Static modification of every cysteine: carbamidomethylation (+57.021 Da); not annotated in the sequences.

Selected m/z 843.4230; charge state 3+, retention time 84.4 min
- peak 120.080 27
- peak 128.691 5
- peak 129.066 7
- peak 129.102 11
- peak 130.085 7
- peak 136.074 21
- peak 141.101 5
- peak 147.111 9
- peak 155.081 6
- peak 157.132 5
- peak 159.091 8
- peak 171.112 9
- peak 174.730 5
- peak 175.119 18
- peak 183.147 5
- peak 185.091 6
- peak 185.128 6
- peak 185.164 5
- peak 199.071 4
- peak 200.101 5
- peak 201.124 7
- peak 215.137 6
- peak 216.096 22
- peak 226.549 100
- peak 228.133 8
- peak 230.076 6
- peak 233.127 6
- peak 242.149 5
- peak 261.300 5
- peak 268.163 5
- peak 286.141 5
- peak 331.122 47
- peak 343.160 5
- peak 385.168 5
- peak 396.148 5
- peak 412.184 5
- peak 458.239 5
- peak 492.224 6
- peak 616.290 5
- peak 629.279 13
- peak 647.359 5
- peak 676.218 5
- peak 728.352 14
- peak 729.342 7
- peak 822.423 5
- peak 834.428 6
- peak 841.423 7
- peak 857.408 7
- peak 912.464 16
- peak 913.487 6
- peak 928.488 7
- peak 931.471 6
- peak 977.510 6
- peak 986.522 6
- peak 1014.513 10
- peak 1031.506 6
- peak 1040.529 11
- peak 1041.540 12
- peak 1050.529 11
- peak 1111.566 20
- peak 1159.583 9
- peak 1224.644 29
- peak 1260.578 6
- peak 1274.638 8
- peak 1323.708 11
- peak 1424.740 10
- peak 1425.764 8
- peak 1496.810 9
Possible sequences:
  TNDVAGDGTTTATVLAQALVHEGMR, 99%
Mods: none
Chemical formula: C104H174N32O39S
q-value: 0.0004
Residues the ladder does not order: T1-N2, V4-A5, G6-D7, G8-A12, E22-M24
Fragment assignments:
175.119 → y1
199.071 → b2-17
216.096 → b2
228.133 → internal-VAG
230.076 → internal-GDG
331.122 → b3
343.160 → internal-DVAG
412.184 → b4-18
492.224 → y4
629.279 → y5
728.352 → y6
841.423 → y7
912.464 → y8
928.488 → y18^2+
1014.513 → y20^2+
1040.529 → y9
1041.540 → y9 M+1
1111.566 → y10
1224.644 → y11
1323.708 → y12
1424.740 → y13

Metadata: The sample was digested using trypsin. Measured on Orbitrap Exploris 480.